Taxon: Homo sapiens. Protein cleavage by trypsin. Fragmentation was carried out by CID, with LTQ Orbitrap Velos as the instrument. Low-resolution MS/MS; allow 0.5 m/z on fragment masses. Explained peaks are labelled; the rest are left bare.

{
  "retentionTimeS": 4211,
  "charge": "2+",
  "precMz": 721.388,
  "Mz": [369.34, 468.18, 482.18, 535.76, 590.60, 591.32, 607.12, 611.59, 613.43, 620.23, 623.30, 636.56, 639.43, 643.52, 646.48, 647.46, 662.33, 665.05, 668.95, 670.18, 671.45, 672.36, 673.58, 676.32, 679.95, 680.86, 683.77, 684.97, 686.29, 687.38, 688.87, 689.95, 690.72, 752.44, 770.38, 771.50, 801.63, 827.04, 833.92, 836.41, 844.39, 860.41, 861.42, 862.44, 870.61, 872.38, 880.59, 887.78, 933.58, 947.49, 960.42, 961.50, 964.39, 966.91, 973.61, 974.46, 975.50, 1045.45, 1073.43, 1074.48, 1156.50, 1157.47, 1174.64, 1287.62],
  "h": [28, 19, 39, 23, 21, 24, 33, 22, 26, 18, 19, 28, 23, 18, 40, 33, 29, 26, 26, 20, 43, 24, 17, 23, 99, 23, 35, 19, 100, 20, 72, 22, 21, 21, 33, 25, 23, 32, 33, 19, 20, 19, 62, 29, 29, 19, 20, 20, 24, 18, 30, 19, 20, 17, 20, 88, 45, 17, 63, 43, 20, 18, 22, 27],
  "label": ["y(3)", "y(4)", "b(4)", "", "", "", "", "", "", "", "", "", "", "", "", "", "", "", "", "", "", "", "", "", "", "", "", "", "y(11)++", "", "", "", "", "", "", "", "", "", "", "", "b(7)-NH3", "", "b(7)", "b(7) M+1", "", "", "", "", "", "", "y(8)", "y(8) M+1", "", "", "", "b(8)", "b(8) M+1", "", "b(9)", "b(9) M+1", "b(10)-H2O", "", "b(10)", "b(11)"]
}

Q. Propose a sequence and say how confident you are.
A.
#1 AR[+10.0083]EDSEYLVTLK[+8.0142] (prob. 0.99)

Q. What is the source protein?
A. Microtubule cross-linking factor 1 (MTCL1, Q9Y4B5), residues 807 to 818.

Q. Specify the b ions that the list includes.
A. b4, b7, b8, b9, b10 and b11.

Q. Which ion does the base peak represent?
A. That's y(11)++ at m/z 686.29, in other words the last 11 residues (REDSEYLVTLK), charge 2+.

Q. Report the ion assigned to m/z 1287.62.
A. m/z 1287.62 corresponds to b(11), i.e. the first 11 residues (AREDSEYLVTL), charge 1+.